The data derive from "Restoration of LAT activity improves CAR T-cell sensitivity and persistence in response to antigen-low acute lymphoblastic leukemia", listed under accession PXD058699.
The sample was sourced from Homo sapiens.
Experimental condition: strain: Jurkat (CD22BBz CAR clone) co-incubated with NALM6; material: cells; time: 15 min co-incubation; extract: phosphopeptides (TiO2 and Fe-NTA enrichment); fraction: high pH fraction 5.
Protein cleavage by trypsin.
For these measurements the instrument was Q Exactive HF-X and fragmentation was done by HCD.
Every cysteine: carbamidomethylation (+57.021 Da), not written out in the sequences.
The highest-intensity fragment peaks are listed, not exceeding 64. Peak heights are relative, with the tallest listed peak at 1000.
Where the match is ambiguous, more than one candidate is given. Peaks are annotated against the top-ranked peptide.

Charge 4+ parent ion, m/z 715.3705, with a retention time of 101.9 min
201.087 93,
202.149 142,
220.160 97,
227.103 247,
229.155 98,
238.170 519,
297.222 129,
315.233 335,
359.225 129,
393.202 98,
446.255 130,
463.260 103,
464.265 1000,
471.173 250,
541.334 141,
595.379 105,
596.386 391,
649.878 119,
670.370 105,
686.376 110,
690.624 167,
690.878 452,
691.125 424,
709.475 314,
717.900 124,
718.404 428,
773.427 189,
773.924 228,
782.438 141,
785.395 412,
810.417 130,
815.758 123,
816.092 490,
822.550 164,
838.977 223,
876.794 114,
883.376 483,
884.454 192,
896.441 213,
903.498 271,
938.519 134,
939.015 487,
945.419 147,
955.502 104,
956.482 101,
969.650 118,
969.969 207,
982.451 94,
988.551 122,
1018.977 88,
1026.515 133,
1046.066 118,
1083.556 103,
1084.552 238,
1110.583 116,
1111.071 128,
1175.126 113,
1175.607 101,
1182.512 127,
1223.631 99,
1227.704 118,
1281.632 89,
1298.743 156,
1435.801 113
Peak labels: 238.170: y2 +SK(+4.03), 464.265: y4 +PE, 596.386: y5 +K(+4.03), 709.475: y6 +I, 822.550: y7 +L, 1227.704: y10 +EEF, 1298.743: y11 +A, 649.878: y11++, 1435.801: y12 +H, 718.404: y12++, 782.438: y13++ +Q, 838.977: y14++ +I, 903.498: y15++ +E, 939.015: y16++ +A, 988.551: y17++ +V, 1046.066: y18++ +D, 1110.583: y19++ +E, 1223.631: y21++ +PE, 816.092: y21+++, 883.376: b7, 982.451: b8 +V, 1182.512: b10 +AE, 945.419: b16++, 220.160: y2-H2O, 446.255: y4-H2O, 773.427: y13-H2O++, 773.924: y13-NH3++, 202.149: b2-H3PO4, 315.233: b3-H3PO4, 541.334: b5-H3PO4, 670.370: b6-H3PO4, 785.395: b7-H3PO4, 393.202: b7-H3PO4++, 955.502: b9-H3PO4, 1084.552: b10-H3PO4, 896.441: b16-H3PO4++, 969.969: b17-H3PO4++, 1026.515: b18-H3PO4++, 690.878: p-H3PO4++++, 201.087: internal AE, 227.103: internal PE, 359.225: internal K(+4.03)PE, 471.173: internal PEED, 691.125: p-H3PO4++++ M+1
Best candidate: K(+4.03)S(+79.97)LPEEDVAEIQHAEEFLIK(+4.03)PESK(+4.03) (prob. 0.99)
Modifications: a SILAC label on K1, phosphorylation on S2, a SILAC label on K20 and a SILAC label on K24; Elemental formula: C123H185[2H]12N30O45P; Precursor error: -0.4 ppm; Bond coverage: 17 of 23; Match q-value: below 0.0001; From protein: H/ACA ribonucleoprotein complex subunit DKC1 (DKC1, O60832); Species: Homo sapiens; Measured neutral mass: 2857.453 Da